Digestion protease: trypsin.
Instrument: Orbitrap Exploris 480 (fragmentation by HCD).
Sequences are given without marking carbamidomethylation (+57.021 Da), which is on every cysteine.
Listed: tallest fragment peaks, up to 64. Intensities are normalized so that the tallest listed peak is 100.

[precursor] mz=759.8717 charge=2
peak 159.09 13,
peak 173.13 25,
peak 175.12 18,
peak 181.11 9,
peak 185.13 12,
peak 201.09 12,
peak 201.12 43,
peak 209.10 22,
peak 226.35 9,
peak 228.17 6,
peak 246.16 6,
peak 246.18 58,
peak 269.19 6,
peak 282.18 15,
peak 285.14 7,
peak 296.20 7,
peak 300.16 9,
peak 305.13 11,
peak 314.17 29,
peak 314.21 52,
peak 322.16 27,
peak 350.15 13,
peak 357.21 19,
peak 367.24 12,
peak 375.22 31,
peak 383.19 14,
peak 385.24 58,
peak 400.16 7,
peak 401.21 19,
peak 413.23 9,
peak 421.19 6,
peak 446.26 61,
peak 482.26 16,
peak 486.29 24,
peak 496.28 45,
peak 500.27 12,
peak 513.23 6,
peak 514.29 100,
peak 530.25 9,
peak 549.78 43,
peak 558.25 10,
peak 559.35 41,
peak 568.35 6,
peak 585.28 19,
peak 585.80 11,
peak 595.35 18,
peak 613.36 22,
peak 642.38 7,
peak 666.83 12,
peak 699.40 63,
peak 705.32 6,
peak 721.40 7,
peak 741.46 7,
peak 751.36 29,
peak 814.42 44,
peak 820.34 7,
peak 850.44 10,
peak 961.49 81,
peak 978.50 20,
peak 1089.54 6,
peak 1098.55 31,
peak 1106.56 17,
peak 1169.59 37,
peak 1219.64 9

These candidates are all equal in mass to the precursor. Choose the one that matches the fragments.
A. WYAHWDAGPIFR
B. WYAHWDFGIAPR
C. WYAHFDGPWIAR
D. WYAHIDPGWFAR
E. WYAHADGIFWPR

Option C. Totals of matched b and y ions: 9 for A, 9 for B, 15 for C, 10 for D and 9 for E.

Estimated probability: 0.99
Assigned peaks: 175.12 y1 | 246.16 y2 | 642.38 y5 | 699.40 y6 | 814.42 y7 | 961.49 y8 | 1098.55 y9 | 549.78 y9++ | 1169.59 y10 | 666.83 y11++ | 350.15 b2 | 421.19 b3 | 558.25 b4 | 705.32 b5 | 820.34 b6 | 322.16 a2 | 530.25 a4 | 751.36 precursor-NH3++ | 400.16 internal-HFD | 159.09 immonium W